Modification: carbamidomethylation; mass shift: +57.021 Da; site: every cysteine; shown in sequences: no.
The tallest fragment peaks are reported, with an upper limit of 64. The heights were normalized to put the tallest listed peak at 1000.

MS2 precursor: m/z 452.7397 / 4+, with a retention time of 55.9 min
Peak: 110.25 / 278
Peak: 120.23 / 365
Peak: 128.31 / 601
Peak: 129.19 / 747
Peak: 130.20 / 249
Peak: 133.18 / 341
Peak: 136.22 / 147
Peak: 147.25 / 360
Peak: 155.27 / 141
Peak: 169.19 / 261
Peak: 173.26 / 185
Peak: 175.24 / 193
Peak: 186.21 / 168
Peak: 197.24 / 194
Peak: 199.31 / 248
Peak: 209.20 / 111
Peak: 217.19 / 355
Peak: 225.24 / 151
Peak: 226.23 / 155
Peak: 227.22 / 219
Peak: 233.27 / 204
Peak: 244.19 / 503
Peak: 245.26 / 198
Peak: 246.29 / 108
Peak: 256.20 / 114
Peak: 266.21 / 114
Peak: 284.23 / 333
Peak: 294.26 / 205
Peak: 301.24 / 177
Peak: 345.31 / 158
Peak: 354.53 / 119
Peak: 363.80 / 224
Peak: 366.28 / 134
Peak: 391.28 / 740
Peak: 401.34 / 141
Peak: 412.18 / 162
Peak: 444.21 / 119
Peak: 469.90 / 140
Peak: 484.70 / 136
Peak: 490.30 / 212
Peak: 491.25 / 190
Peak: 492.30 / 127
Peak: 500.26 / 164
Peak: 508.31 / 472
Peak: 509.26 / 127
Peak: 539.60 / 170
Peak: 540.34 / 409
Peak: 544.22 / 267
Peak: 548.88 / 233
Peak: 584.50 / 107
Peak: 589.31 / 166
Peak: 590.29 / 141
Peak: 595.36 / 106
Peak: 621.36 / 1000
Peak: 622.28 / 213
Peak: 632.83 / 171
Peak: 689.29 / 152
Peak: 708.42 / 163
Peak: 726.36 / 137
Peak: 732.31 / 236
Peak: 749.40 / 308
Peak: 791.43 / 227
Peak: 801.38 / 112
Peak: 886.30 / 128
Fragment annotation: y(1) +K = 147.25, y(2) +F = 294.26, y(3) +P = 391.28, y(4) +V = 490.30, y(5) +V = 589.31, y(6) +H = 726.36, y(9)^2 +QLE = 548.88, y(10)^2 +A = 584.50, y(11)^2 +P = 632.83, b(2) +DQ = 244.19, b(3) +G = 301.24, b(5) +KD = 544.22, y(1)-H2O = 129.19, y(6)-H2O = 708.42, imm H = 110.25, imm F = 120.23
Top candidate: DQGKDPAQLEHVVPFK
Estimated confidence: 99%
Modifications: none
Calculated monoisotopic mass: 1806.9264 Da
Backbone bonds with an ion: 11 of 15
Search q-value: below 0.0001
Precursor neutral mass: 1806.930 Da
Order not fixed by the main ion series: D1-Q2, K4-D5, Q8-E10

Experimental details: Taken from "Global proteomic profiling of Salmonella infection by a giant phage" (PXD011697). The sample comes from Salmonella phage SPN3US. Peptides were produced with trypsin as the protease. Instrument = Orbitrap Fusion Lumos. Fragment masses are of low resolution, good to about 0.5 m/z.